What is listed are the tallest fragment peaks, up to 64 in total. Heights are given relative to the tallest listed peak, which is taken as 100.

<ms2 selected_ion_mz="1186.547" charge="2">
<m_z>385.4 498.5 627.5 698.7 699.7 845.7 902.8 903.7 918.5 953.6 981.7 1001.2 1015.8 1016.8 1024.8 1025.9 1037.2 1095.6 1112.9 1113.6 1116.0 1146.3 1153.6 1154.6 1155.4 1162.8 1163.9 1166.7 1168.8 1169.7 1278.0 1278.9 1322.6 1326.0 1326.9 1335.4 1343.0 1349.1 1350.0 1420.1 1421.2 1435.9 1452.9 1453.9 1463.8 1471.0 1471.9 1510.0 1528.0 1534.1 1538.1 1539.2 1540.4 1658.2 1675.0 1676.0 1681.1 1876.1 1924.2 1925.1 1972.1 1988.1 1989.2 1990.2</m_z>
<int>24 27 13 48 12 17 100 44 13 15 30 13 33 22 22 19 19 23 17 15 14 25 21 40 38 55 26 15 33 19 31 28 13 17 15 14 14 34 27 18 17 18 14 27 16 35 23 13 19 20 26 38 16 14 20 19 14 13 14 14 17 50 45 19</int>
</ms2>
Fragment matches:
385.4 → y3+ +PIR
498.5 → y4+ +I
627.5 → y5+ +E
698.7 → y6+ +A
845.7 → y7+ +F
902.8 → y8+ +G
1015.8 → y9+ +L
1162.8 → y10+ +F
1278.0 → y11+ +D
1349.1 → y12+ +A
1534.1 → y14+ +NA
1681.1 → y15+ +M[+15.9949]
1924.2 → y17+ +DQ
953.6 → b8+
1095.6 → b10+ +AA
1471.0 → b13+ +DFL
1528.0 → b14+ +G
1675.0 → b15+ +F
1988.1 → b18+ +AEI
699.7 → y6+ iso1
903.7 → y8+ iso1
1016.8 → y9+ iso1
1163.9 → y10+ iso1
1278.9 → y11+ iso1
1350.0 → y12+ iso1
1471.9 → b13+ iso1
1676.0 → b15+ iso1
1925.1 → y17+ iso1
1989.2 → b18+ iso1
Candidates, best first: {"VM[+15.9949]DSDQM[+15.9949]NAADFLGFAEIPIR": "70%", "VM[+15.9949]DSDQMNSADFLGFAEIPIR": "30%"}
The fragments do not clearly separate these candidates.

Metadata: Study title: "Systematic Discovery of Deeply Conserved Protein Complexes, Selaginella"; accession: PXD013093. Source organism: Selaginella moellendorffii. Recorded for this sample: run type: fraction series; material: green tissue; extract: native protein extract, size exclusion chromatography; fraction: SEC fraction 06. enzyme=trypsin. Spectra from Orbitrap Fusion Lumos. The fragment scans are low resolution (about ±0.5 m/z).